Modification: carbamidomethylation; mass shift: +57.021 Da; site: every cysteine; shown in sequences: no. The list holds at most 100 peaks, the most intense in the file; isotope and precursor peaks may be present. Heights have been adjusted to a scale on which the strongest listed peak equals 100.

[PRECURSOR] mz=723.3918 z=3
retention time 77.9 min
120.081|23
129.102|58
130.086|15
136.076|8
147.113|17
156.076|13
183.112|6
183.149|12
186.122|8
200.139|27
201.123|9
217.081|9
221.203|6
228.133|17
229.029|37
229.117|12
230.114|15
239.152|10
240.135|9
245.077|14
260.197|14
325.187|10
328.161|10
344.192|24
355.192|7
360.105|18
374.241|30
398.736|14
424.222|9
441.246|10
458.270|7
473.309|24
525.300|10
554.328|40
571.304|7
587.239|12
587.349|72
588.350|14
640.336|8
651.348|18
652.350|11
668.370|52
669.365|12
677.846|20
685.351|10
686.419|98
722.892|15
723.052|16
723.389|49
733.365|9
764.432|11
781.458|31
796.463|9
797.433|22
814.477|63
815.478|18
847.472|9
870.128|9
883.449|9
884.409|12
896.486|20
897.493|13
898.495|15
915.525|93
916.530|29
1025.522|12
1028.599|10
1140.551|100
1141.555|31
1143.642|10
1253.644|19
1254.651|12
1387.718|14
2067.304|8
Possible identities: {"KQSPINIDEDLTQVNVNLK": "high, 99%"}
PTMs: none
Formula: C93H158N26O33
Theoretical neutral mass: 2167.1485 Da
Precursor mass error: +2.4 ppm
Matched intensity: 83%
Backbone bonds with an ion: 16 of 18
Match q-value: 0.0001
Protein: Receptor-type tyrosine-protein phosphatase zeta (PTPRZ1, P23471)
Neutral mass: 2167.154 Da
Residues whose order the peaks leave open: K1-S3
Fragment annotation: 120.08 b2-18^2; 129.10 y1-18; 130.09 y1-17; 147.11 y1; 200.14 internal IN-28; 201.12 internal ID-28; 217.08 internal DE-28; 228.13 internal IN; 229.12 internal ID; 230.11 internal TQ; 239.15 b2-18; 240.14 b2-17; 245.08 internal DE; 260.20 y2; 325.19 internal PIN; 328.16 internal NVN; 344.19 b3; 360.11 internal DED; 374.24 y3; 424.22 b4-17; 441.25 b4; 458.27 y8^2; 473.31 y4; 554.33 b5; 587.35 y5; 588.35 y5 13C; 651.35 b6-17; 652.35 b6-17 13C; 668.37 b6; 677.85 b12^2; 685.35 y12-18^2; 686.42 y6; 723.39 p^3; 733.37 b13-17^2; 764.43 b7-17; 781.46 b7; 814.48 y7; 815.48 y7 13C; 896.49 b8; 897.49 b8 13C; 898.50 y8-17; 915.53 y8; 916.53 y8 13C; 1025.52 b9; 1028.60 y9; 1140.55 b10; 1141.56 b10 13C; 1143.64 y10; 1253.64 b11; 1254.65 b11 13C; 1387.72 y12

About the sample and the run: Sampled organism(s): Homo sapiens. The sample: material: frontal cortex; clinical group: Alzheimer's disease. Cleavage enzyme: Lys-N. Data were collected with HCD fragmentation on Orbitrap Eclipse.